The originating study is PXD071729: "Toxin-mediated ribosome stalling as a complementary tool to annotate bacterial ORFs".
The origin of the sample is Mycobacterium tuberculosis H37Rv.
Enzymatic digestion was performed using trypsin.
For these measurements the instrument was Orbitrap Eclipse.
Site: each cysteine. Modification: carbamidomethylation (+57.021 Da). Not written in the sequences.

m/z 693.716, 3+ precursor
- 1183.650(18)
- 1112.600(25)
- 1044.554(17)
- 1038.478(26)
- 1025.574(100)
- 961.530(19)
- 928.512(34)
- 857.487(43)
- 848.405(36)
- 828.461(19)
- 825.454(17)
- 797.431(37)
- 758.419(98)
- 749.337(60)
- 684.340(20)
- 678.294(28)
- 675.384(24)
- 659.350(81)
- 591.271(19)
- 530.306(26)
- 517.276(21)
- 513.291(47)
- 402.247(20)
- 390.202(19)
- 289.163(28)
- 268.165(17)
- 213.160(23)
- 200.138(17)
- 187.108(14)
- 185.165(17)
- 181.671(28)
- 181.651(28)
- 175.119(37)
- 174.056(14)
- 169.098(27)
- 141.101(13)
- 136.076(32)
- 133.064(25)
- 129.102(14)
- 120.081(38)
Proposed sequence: AAGVQWALVASPAVVEQLGGR, probability 99%
Calculated mass: 2078.1273 Da | Neutral mass: 2078.126 Da | Order not shown by the fragments: A1-A7
Peak assignments: 1025.574 = y(10), 758.419 = y(7), 659.350 = y(6), 513.291 = y(10)++, 857.487 = y(8), 175.119 = y(1), 797.431 = b(8), 928.512 = y(9), 289.163 = y(3), 169.098 = int. PA, 530.306 = y(5), 1112.600 = y(11), 213.160 = int. LV, 402.247 = y(4), 684.340 = b(7), 1183.650 = y(12), 185.165 = int. LV-CO, 268.165 = int. PAV, 141.101 = int. PA-CO